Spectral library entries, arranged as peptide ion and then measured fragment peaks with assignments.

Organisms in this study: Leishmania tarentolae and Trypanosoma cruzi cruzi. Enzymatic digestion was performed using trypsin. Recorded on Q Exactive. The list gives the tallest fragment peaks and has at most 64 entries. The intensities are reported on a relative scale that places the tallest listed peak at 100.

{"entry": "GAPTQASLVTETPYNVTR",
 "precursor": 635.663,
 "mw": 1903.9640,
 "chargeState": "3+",
 "peak_list": [[136.076, 2.5, "Y immonium"], [171.113, 8.4, "internal PT-CO"], [173.128, 3.4, "internal SL-CO"], [175.119, 7.7, "y1"], [181.098, 3.4, "internal PT-H2O"], [183.114, 3.9, "internal SL-H2O"], [185.092, 4.0], [199.108, 8.9, "internal PT"], [201.123, 4.4, "internal SL"], [203.102, 8.5, "internal TE-CO"], [213.087, 7.4, "internal TE-H2O"], [216.134, 2.7], [230.114, 2.7, "internal TQ"], [231.097, 13.4, "internal TE"], [233.128, 9.2, "internal PY-CO"], [254.150, 3.9, "internal ASL-H2O"], [261.124, 4.4, "internal PY"], [272.160, 2.1, "internal ASL"], [276.167, 6.7, "y2"], [309.156, 9.0, "b4-H2O"], [314.134, 2.7, "internal TET-H2O"], [327.166, 16.0, "b4"], [332.145, 4.6, "internal TET"], [375.163, 3.3, "internal PYN"], [375.201, 11.2, "y6^2+"], [375.238, 2.6, "y3"], [390.717, 3.6], [398.204, 9.6, "internal APTQ"], [399.720, 2.3], [425.724, 2.5, "y7^2+"], [455.226, 3.4, "b5"], [467.225, 4.6], [472.248, 2.2, "y4-NH3"], [474.237, 1.8, "internal PYNV"], [485.235, 6.8, "internal PTQAS"], [489.278, 17.5, "y4"], [526.262, 3.1, "b6"], [580.309, 11.5], [595.285, 2.6, "b7-H2O"], [598.320, 14.2, "internal PTQASL"], [613.297, 2.1, "b7"], [652.342, 19.6, "y5"], [679.387, 3.4], [680.369, 2.2], [681.360, 2.0, "y12-H2O^2+"], [691.347, 1.8], [697.389, 6.7], [708.368, 3.1, "b8-H2O"], [726.376, 5.1, "b8"], [732.372, 3.9, "y6-NH3"], [749.394, 100.0, "y6"], [780.430, 4.8], [798.441, 2.0], [806.424, 4.6], [825.449, 2.7, "b9"], [850.441, 27.9, "y7"], [908.482, 1.8, "b10-H2O"], [909.471, 2.4, "b10-NH3"], [961.472, 4.3, "y8-H2O"], [979.485, 13.0, "y8"], [1062.526, 8.1, "y9-H2O"], [1080.532, 16.3, "y9"], [1162.600, 2.0], [1179.604, 2.8, "y10"]]}
Estimated probability: 99%

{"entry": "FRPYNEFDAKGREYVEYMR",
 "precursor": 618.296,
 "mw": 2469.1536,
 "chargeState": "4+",
 "peak_list": [[175.119, 11.6, "y1"], [178.053, 6.8], [187.553, 7.4], [194.031, 9.5], [210.025, 100.0], [211.009, 26.5], [212.021, 22.3], [212.040, 8.0], [287.149, 24.2, "b2-NH3"], [304.176, 13.9, "b2"], [381.013, 8.3], [402.969, 13.6], [404.192, 8.4, "b6^2+"], [467.904, 10.1, "y11^3+"], [483.914, 7.9], [533.916, 8.6], [555.269, 8.7, "y13^3+"], [564.294, 10.0, "b4"], [598.263, 12.9, "y4"], [601.786, 27.1, "y9^2+"], [665.829, 22.4, "y10^2+"], [678.339, 32.1, "b5"], [701.352, 45.8, "y11^2+"], [758.865, 80.8, "y12^2+"], [779.385, 10.9, "a6"], [807.381, 38.9, "b6"], [832.400, 18.3, "y13^2+"], [832.897, 24.3, "y13^2+ isotope"], [1035.988, 10.1], [1048.498, 10.9], [1069.465, 11.3, "b8"], [2260.285, 10.9]]}
Estimated probability: 99%